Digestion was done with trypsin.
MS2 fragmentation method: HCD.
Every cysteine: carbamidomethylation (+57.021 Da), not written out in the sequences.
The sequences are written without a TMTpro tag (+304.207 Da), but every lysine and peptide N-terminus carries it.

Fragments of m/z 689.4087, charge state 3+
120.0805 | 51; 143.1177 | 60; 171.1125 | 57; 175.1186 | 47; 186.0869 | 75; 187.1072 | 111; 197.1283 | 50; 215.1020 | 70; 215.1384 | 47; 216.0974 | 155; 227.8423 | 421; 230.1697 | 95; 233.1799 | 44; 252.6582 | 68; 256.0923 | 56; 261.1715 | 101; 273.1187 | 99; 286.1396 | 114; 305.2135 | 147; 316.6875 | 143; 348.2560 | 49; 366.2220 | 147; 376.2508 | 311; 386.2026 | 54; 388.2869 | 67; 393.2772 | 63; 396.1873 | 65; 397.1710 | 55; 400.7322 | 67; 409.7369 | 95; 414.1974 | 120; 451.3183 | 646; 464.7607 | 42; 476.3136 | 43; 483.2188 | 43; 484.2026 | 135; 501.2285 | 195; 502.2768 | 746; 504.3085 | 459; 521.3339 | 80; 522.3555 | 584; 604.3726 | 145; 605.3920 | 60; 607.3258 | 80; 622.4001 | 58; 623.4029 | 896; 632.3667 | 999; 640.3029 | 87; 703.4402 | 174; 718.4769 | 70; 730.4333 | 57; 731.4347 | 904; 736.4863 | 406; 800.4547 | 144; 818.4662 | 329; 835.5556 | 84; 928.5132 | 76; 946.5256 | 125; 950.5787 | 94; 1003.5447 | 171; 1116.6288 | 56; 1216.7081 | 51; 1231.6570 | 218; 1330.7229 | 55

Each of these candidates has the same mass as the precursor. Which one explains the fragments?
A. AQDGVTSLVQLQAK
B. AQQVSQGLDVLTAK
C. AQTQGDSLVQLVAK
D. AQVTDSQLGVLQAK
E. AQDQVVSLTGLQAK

B: AQQVSQGLDVLTAK.

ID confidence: near certain
Interpreted peaks:
  143.1177 int(GL-CO)
  171.1125 int(GL)
  186.0869 int(QG)
  187.1072 int(VS)
  197.1283 int(LT-H2O)
  215.1020 int(DV)
  215.1384 int(LT)
  216.0974 int(SQ)
  273.1187 int(SQG)
  286.1396 int(GLD)
  305.2135 intact tag
  348.2560 a1
  376.2508 b1
  386.2026 int(SQGL)
  414.1974 int(QGLD)
  451.3183 y1
  476.3136 a2
  504.3085 b2
  522.3555 y2
  604.3726 a3
  605.3920 y3-H2O
  623.4029 y3
  632.3667 b3
  703.4402 a4
  718.4769 y4-H2O
  731.4347 b4
  736.4863 y4
  800.4547 b5-H2O
  818.4662 b5
  835.5556 y5
  928.5132 b6-H2O
  946.5256 b6
  950.5787 y6
  1003.5447 b7
  1116.6288 b8
  1231.6570 b9
  1330.7229 b10